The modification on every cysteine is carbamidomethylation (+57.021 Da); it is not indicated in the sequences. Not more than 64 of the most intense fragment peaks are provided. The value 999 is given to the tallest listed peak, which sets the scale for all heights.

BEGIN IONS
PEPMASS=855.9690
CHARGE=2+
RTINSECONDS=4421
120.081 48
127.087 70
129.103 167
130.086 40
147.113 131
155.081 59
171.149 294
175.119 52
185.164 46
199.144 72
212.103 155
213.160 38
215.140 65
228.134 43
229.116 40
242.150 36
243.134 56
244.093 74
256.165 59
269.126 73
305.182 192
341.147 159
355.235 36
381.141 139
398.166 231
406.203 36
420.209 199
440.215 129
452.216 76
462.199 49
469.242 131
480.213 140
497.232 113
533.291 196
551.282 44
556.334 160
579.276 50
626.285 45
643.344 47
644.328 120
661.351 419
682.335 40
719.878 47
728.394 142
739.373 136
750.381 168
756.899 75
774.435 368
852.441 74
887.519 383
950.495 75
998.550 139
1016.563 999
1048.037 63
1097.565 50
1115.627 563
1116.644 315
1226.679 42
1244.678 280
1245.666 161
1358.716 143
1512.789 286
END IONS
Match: VVGPNEVELIQLDGTK
Assignment confidence: confident, 99%
Modified residues: none; Elemental formula: C75H127N19O26; Theoretical neutral mass: 1709.9200 Da; Precursor mass error: +2.0 ppm; Explained intensity: 74%; Backbone bonds with an ion: 13 of 15; Neutral mass: 1709.923 Da
Assignments: int GP-CO = 127.087, y1-H2O = 129.103, y1-NH3 = 130.086, y1 = 147.113, int GP = 155.081, a2 = 171.149, b2 = 199.144, int PN = 212.103, int EL-CO = 215.140, int IQ = 242.150, int EL = 243.134, int NE = 244.093, b3 = 256.165, int GPN = 269.126, y3 = 305.182, int PNE = 341.147, int LIQ = 355.235, int GPNE = 398.166, y4 = 420.209, int PNEV = 440.215, y5 = 533.291, b6-NH3 = 579.276, y6-H2O = 643.344, y6-NH3 = 644.328, y6 = 661.351, y13-NH3^2 = 719.878, y13^2 = 728.394, y14^2 = 756.899, y7 = 774.435, y8 = 887.519, y9-H2O = 998.550, y9 = 1016.563, y10 = 1115.627, y11 = 1244.678, y12 = 1358.716, y14 = 1512.789

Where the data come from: Source organism: Solanum lycopersicum. Digestion of the proteins employed trypsin. The mass spectrometer was Q Exactive.